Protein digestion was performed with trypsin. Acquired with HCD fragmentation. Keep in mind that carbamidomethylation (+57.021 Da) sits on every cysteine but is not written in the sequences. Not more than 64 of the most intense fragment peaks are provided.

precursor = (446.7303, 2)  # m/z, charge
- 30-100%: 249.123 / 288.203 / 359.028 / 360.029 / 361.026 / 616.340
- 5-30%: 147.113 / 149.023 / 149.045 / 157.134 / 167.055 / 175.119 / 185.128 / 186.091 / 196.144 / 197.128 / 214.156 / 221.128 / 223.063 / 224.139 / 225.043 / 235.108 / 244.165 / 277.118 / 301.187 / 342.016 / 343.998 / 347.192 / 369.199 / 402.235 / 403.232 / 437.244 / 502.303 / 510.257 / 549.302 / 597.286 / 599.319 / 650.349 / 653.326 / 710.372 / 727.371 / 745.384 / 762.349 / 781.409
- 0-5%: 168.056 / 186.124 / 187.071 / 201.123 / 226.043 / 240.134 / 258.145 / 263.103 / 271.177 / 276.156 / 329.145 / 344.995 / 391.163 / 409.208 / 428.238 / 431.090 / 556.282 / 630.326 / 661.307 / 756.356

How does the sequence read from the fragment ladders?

Neutral precursor mass: 891.446 Da, from m/z 446.7303 at charge 2+.

y fragments, read from the C-terminus, starting with one water and one proton (19.018):
y1 175.119: +156.101 = R
y2 288.203: +113.084 = L/I
y3 403.232: +115.029 = D
y4 502.303: +99.071 = V
y5 616.340: +114.037 = N
y6 745.384: +129.044 = E
From the final y ion to the full peptide (MH+): 147.07 = F

Reading from the N-terminal end, the b series starts at a proton (1.007):
b2 277.118: +276.111 = a gap that fits E + F (order open)
b3 391.163: +114.045 = N

The peptide FENVDIR is the match, with a theoretical mass of 891.445 Da. Caveat: nothing in these steps tells L from I.

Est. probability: 99%
Ions assigned: 175.12 is y1+, 288.20 is y2+, 403.23 is y3+, 502.30 is y4+, 616.34 is y5+, 745.38 is y6+, 277.12 is b2+, 391.16 is b3+, 271.18 is y2-NH3+, 599.32 is y5-NH3+, 727.37 is y6-H2O+, 249.12 is a2+, 329.15 is int. NVD
Probably co-isolated: QLTFTGPK, charge 2, m/z 446.25; its peaks: 147.11 is y1+, 244.17 is y2+, 301.19 is y3+, 402.24 is y4+, 549.30 is y5+, 650.35 is y6+